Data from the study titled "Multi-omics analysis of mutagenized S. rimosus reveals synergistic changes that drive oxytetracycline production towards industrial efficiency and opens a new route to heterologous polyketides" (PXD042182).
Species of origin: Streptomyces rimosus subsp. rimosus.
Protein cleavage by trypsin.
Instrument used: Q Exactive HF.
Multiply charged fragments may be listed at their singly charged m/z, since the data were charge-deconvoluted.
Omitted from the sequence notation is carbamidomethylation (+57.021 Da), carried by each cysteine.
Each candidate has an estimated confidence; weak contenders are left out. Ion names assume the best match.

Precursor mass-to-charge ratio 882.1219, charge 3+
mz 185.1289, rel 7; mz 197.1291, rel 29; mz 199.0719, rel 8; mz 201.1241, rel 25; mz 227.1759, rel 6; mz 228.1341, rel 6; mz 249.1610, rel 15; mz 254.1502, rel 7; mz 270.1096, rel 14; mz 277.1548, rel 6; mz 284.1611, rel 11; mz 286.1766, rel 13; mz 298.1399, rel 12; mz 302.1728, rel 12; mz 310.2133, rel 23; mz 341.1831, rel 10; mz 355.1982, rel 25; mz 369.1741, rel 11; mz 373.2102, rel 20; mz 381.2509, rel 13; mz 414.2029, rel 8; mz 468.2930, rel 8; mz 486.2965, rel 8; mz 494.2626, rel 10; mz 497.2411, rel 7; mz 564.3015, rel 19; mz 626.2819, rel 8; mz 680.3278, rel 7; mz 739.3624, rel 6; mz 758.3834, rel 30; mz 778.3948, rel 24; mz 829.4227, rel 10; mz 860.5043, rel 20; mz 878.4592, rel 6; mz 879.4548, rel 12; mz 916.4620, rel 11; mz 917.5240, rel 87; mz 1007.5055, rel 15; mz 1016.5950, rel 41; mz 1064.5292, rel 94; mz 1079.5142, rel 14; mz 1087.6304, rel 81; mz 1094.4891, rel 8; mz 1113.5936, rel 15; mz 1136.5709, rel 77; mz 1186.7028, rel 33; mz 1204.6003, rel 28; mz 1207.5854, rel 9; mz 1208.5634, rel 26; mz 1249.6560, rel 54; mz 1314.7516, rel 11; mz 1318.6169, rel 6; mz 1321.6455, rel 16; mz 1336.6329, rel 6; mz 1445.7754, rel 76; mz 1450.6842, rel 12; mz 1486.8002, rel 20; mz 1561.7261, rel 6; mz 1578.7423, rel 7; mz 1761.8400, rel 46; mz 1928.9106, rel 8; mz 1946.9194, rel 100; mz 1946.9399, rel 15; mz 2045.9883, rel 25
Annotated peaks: y17 (1946.9194); y20^2 (1136.5709); y6 (758.3834); y10 (1208.5634); b2 (201.1241); b4-H2O (355.1982); y18 (2045.9883); int. IVP (310.2133); b4 (373.2102); y11 (1321.6455); y9 (1079.5142); int. PGD (270.1096); int. TAI (286.1766); y12 (1450.6842); b3 (302.1728); y8 (916.4620); b3-H2O (284.1611); y7 (829.4227); b5 (486.2965); int. PGDVQE (626.2819); y17-H2O (1928.9106); int. VPG (254.1502); y13 (1578.7423); y2-NH3 (277.1548); y13-NH3 (1561.7261)
Ranked matches:
  TVTAIIVPGDVQELEYSAPTHEFK (99%)
PTMs: none | Theoretical neutral mass: 2643.3432 Da | Protein: Thiamine pyrophosphate-containing protein YdaP (ydaP, A0ABY3YWH3)